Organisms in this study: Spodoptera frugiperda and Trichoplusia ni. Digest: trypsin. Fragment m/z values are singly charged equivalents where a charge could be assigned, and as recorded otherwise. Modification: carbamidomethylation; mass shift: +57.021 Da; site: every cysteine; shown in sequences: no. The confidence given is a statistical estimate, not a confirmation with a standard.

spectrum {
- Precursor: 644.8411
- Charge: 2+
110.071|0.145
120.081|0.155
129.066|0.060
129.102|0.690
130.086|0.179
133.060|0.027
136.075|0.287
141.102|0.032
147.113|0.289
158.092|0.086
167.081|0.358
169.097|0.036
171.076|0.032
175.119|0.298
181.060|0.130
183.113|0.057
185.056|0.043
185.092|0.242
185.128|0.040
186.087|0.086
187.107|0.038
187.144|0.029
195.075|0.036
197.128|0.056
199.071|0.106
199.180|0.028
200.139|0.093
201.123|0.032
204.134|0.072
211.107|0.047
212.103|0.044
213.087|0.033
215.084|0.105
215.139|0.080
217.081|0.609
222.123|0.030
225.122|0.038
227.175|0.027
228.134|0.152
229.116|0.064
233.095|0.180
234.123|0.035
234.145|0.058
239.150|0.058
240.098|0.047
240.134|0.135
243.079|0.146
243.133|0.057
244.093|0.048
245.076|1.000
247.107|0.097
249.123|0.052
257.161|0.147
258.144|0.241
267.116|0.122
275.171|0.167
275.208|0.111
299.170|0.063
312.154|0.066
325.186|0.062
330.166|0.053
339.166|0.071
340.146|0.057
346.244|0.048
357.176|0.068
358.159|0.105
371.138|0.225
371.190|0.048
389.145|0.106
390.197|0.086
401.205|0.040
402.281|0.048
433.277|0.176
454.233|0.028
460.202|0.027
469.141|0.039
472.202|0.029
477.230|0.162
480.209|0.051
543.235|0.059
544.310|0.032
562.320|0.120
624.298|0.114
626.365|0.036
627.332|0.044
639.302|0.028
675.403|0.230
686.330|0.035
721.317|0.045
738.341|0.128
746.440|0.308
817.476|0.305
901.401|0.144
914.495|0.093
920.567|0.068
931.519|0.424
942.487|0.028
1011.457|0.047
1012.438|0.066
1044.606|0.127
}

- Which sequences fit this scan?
  DELNAALESAKK, confident

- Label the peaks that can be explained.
  129.102: y(1)-H2O
130.086: y(1)-NH3
147.113: y(1)
217.081: a(2)
245.076: b(2)
275.208: y(2)
299.170: internal LNA
330.166: a(3)
339.166: internal ELN-H2O
340.146: b(3)-H2O
346.244: y(3)
357.176: internal ELN
358.159: b(3)
401.205: internal ALES
433.277: y(4)
472.202: b(4)
543.235: b(5)
544.310: y(5)-H2O
562.320: y(5)
675.403: y(6)
746.440: y(7)
817.476: y(8)
914.495: y(9)-NH3
931.519: y(9)
1044.606: y(10)

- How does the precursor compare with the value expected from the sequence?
  With a calculated m/z of 644.8408, the error comes to +0.5 ppm.

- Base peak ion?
  The ion observed at m/z 245.076 is b(2). It represents the first 2 residues (DE), charge 1+.